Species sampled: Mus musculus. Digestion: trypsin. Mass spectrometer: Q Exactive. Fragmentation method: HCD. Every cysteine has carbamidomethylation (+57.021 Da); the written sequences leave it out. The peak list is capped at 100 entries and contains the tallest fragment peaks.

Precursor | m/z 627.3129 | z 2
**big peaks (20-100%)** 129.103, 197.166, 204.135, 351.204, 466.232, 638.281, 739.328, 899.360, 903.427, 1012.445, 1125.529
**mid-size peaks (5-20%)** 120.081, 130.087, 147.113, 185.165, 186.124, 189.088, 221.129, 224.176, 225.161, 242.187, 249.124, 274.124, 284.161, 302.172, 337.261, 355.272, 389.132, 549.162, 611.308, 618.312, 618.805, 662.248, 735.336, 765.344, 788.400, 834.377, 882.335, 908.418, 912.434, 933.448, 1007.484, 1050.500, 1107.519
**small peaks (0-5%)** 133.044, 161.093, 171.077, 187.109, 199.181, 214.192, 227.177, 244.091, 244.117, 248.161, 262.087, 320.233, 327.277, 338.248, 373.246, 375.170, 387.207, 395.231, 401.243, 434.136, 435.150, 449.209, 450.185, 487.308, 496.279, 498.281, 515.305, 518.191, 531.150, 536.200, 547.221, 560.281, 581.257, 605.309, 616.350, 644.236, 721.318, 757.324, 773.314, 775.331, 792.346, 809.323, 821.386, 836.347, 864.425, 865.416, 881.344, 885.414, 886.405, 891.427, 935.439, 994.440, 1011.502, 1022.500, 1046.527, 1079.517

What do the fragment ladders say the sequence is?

With m/z 627.3129 and charge 2+, the precursor has a neutral mass of 1252.611 Da.

Reading from the C-terminal end, the y series starts at water plus a proton (19.018):
y1 147.113: +128.095 = K
y2 204.135: +57.022 = G
y3 351.204: +147.069 = F
y4 466.232: +115.028 = D
y5 581.257: +115.025 = D
y6 638.281: +57.024 = G
y7 739.328: +101.047 = T
y8 899.360: +160.032 = C(+57.02)
y9 1012.445: +113.085 = L/I
y10 1125.529: +113.084 = L/I
From the final y ion to the full peptide (MH+): 128.09 = K

Stepping through the b ions from the N-terminus, beginning from a proton (1.007):
b2 242.187: +241.180 = maybe K + L/I; order not shown
b3 355.272: +113.085 = L/I
b4 515.305: +160.033 = C(+57.02)
b5 616.350: +101.045 = T
b7 788.400: +172.050 = maybe D + G; order not shown
b8 903.427: +115.027 = D
b9 1050.500: +147.073 = F
b10 1107.519: +57.019 = G
Delta (MH+ - H2O - last b): 128.09 = K

Peptide: KLLCTGDDFGK | calculated mass: 1252.612 Da. These steps cannot tell L from I.

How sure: 99%
Labelled peaks:
mz,ion
147.113,y1
204.135,y2
351.204,y3
466.232,y4
581.257,y5
638.281,y6
739.328,y7
899.360,y8
450.185,y8++
1012.445,y9
1125.529,y10
242.187,b2
355.272,b3
515.305,b4
616.350,b5
788.400,b7
903.427,b8
1050.500,b9
1107.519,b10
129.103,y1-H2O
130.087,y1-NH3
186.124,y2-H2O
187.109,y2-NH3
449.209,y4-NH3
721.318,y7-H2O
881.344,y8-H2O
882.335,y8-NH3
994.440,y9-H2O
224.176,b2-H2O
225.161,b2-NH3
337.261,b3-H2O
338.248,b3-NH3
498.281,b4-NH3
885.414,b8-H2O
886.405,b8-NH3
214.192,a2
327.277,a3
487.308,a4
1022.500,a9
1079.517,a10
618.312,precursor-H2O++
618.805,precursor-NH3++
199.181,internal-LL-CO
227.177,internal-LL
262.087,internal-CT
274.124,internal-LC
375.170,internal-LCT
387.207,internal-LLC
389.132,internal-TGDD
434.136,internal-CTGD
435.150,internal-GDDF
120.081,imm F
133.044,imm C(cam)